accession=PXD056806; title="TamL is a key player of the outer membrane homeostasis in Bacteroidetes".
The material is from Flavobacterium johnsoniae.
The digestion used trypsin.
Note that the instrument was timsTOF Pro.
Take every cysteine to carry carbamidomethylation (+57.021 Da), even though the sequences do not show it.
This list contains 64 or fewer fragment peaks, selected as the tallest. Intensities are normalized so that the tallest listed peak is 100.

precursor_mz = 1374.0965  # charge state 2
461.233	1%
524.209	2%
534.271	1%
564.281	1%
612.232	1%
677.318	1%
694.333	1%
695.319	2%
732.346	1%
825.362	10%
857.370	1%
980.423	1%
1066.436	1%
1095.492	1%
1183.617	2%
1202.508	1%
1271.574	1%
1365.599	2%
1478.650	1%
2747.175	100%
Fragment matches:
ion	m/z
parent	2747.175
b7	825.362
parent-NH3++	1365.599
b6	694.333
y9	1066.436
Top candidate: GYQTIMMPGQYTYFDMAQSETER, probability 60%
Precursor neutral mass: 2746.178 Da